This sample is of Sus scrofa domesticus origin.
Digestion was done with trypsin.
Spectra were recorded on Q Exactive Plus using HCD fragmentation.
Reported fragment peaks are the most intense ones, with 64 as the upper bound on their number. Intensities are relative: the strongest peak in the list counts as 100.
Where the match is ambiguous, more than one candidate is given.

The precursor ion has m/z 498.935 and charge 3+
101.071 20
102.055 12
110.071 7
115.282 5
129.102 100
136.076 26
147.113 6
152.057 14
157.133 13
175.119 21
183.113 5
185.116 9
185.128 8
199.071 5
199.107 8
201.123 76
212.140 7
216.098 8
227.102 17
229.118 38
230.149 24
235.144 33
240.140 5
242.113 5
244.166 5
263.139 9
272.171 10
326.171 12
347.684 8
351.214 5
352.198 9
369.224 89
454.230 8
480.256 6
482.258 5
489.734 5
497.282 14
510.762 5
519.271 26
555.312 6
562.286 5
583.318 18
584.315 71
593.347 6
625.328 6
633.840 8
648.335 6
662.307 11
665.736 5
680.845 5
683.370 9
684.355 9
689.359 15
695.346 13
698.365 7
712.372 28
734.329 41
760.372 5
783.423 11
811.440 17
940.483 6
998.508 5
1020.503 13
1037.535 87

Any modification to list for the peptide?
Modifications to report: none.

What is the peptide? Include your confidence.
1. VETKPEVQSQPPR, 99%

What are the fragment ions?
imm(Q) (101.071), imm(E) (102.055), y1 (175.119), y3++ (185.116), int PE-CO (199.107), a2 (201.123), int TK-H2O (212.140), int QS (216.098), int PE (227.102), b2 (229.118), int TK (230.149), y2 (272.171), int PEV (326.171), y6-H2O++ (347.684), y3-H2O (351.214), y3-NH3 (352.198), y3 (369.224), int PEVQ (454.230), y4-NH3 (480.256), y4 (497.282), y9-NH3++ (510.762), y9++ (519.271), b5 (555.312), y10++ (583.318), y5 (584.315), y11-NH3++ (625.328), y11++ (633.840), b6 (684.355), y12-H2O++ (689.359), y6-NH3 (695.346), y12++ (698.365), y6 (712.372), b7 (783.423), y7 (811.440), y8 (940.483), b9 (998.508), y9-NH3 (1020.503), y9 (1037.535)

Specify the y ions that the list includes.
y1, y2, y3, y4, y5, y6, y7, y8, y9, y10, y11 and y12.

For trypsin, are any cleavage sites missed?
There are none.

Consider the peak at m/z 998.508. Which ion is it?
It is b9 at m/z 998.508: the first 9 residues (VETKPEVQS), charge 1+.